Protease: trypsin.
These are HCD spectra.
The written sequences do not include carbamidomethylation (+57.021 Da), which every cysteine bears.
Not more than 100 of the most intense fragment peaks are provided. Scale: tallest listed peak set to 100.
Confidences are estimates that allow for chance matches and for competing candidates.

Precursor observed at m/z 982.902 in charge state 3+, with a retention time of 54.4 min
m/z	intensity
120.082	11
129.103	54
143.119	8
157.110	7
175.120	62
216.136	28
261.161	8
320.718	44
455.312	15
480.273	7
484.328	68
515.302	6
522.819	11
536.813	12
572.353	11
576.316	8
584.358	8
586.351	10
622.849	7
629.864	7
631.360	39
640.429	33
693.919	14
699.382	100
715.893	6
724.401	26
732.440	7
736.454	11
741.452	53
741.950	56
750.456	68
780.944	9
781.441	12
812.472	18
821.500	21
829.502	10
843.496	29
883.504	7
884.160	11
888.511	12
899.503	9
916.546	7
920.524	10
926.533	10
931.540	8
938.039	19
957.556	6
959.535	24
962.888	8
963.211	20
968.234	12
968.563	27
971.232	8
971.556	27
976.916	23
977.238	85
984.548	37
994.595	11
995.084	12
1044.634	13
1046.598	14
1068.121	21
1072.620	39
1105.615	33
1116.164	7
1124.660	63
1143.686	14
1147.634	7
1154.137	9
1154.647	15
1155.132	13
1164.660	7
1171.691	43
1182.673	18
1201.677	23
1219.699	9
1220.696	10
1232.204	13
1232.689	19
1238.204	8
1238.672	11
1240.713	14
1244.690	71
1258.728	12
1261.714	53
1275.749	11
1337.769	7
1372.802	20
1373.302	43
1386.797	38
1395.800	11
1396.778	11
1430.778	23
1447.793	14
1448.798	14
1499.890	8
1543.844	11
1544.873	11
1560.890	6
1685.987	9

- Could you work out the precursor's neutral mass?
  2945.684 Da, which is the difference m/z − 1.00728 multiplied by 3.

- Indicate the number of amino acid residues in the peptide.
  Length: 24 residues.

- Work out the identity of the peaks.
  * 175.120 = y1+
* 484.328 = y4+
* 640.429 = y5+
* 320.718 = y5++
* 916.546 = y7+
* 1164.660 = y9+
* 1261.714 = y10+
* 631.360 = y10++
* 1447.793 = y11+
* 724.401 = y11++
* 1560.890 = y12+
* 780.944 = y12++
* 888.511 = y14++
* 938.039 = y15++
* 994.595 = y16++
* 1068.121 = y17++
* 1124.660 = y18++
* 455.312 = b4+
* 584.358 = b5+
* 699.382 = b6+
* 812.472 = b7+
* 959.535 = b8+
* 480.273 = b8++
* 1072.620 = b9+
* 536.813 = b9++
* 1171.691 = b10+
* 586.351 = b10++
* 1258.728 = b11+
* 629.864 = b11++
* 693.919 = b12++
* 1499.890 = b13+
* 750.456 = b13++
* 1685.987 = b14+
* 843.496 = b14++
* 1154.137 = b19++
* 157.110 = y1-H2O+
* 1147.634 = y9-NH3+
* 1244.690 = y10-NH3+
* 622.849 = y10-NH3++
* 1430.778 = y11-NH3+
* 715.893 = y11-NH3++
* 1543.844 = y12-NH3+
* 1240.713 = b11-H2O+
* 741.452 = b13-H2O++
* 741.950 = b13-NH3++
* 883.504 = b15-NH3++
* 143.119 = a2+
* 931.540 = a8+
* 1044.634 = a9+
* 216.136 = internal SK
* 261.161 = internal LF
* 515.302 = internal SKLW
* 120.082 = Imm-F
* 781.441 = y12++ isotope
* 1154.647 = b19++ isotope
* 1448.798 = y11+ isotope

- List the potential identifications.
  AVKREDLFIVSKLWPTFFERPLVR [confident]

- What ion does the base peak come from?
  m/z: 699.382 | Ion: b6+ | Description: the first 6 residues (AVKRED), charge 1+